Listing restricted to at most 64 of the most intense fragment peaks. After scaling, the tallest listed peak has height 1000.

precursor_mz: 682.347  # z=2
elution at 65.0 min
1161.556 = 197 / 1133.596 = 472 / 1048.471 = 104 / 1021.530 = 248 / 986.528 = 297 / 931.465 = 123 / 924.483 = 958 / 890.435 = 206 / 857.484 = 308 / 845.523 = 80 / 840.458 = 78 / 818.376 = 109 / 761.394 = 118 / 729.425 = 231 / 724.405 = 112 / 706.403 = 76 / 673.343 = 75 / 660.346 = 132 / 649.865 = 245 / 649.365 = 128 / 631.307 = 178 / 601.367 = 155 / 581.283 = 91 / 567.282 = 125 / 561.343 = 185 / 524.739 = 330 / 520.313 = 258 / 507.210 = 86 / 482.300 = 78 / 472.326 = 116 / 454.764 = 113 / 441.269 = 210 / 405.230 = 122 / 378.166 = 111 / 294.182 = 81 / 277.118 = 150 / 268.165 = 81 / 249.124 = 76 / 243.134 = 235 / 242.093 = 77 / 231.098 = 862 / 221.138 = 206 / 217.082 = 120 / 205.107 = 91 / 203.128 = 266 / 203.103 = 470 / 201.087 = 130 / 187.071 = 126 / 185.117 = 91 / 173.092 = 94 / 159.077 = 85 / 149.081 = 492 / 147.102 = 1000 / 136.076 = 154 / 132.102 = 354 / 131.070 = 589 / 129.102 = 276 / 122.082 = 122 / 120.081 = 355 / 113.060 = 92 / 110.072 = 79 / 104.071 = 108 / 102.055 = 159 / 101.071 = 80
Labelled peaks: y4 (472.326); y5 (601.367); y6 (729.425); y7 (857.484); y8 (986.528); y9 (1133.596); b2 (231.098); b3 (378.166); b4 (507.210); b8 (1048.471); b8++ (524.739); b9 (1161.556); b9++ (581.283); y7-NH3 (840.458); a2 (203.103); precursor-H2O++ (673.343); imm Q (101.071); imm E (102.055); imm F (120.081)
Interpretation: TEFEQQERLLA
P(correct): 0.99
Runners-up: none close
Monoisotopic mass: 1362.6779 Da
Matched intensity: 34%
Cleavages seen: 8 of 10
Precursor neutral mass: 1362.679 Da
Order not shown by the fragments: T1-E2, L10-A11

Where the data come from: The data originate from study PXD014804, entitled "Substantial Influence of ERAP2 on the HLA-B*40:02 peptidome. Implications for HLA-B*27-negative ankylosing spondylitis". The specimen is from Homo sapiens. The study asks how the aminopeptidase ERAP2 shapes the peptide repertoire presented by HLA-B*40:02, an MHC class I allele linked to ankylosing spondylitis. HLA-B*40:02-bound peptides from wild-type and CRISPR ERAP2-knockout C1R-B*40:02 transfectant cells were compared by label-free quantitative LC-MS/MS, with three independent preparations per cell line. The sample: strain: HMy2.C1R transfected with HLA-B*40:02; material: B lymphoblastoid cells; extract: HLA class I-bound peptides (W6/32 immunoaffinity, acid elution). No protease digestion was performed before the peptides were measured. Instrument: Q Exactive, HCD.